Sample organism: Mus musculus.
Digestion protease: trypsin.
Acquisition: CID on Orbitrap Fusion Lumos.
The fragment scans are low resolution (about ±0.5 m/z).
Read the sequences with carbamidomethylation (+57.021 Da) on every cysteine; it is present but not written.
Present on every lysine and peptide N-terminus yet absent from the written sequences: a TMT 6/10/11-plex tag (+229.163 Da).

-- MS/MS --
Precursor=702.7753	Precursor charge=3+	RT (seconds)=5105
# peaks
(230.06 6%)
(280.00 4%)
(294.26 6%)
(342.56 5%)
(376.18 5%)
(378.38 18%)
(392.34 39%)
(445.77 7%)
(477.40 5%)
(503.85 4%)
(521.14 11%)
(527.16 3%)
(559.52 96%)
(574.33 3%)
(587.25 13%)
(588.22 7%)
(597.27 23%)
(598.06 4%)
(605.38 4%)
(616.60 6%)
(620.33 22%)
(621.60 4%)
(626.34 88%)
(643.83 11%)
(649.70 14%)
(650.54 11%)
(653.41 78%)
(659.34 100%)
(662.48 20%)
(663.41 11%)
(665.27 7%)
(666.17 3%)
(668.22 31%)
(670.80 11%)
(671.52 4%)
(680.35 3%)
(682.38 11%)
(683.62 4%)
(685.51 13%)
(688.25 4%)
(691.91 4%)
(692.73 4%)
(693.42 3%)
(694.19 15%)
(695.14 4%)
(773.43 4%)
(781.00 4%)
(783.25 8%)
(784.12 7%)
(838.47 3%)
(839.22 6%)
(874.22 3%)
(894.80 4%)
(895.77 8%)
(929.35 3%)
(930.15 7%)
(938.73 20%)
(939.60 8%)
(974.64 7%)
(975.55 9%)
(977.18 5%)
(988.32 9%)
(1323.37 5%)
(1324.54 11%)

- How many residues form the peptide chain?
  Length: 13 residues.

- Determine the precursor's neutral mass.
  That works out to 2105.304 Da: (m/z − 1.00728) × 3.

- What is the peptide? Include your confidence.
  KPVPPKPEDLSVI [99%]

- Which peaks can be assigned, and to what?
  294.26 b(1)^2 | 392.34 b(3)^2 | 521.14 b(8)^3 | 559.52 a(1) or b(9)^3 | 587.25 b(1) | 597.27 b(10)^3 | 626.34 b(11)^3 | 653.41 y(10)-H2O^2 or b(12)-H2O^3 | 659.34 b(12)^3 or b(6)-H2O^2 | 662.48 y(10)^2 | 668.22 b(6)^2 | 781.00 b(8)^2 | 838.47 b(9)^2 | 938.73 b(11)^2 | 988.32 b(12)^2

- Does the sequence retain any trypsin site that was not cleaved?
  No missed sites.

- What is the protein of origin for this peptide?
  Long-chain-fatty-acid--CoA ligase 5 (Acsl5, Q8JZR0), residues 246 to 258.

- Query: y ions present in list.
  y10.

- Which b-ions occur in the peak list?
  b1, b3, b6, b8, b9, b10, b11 and b12.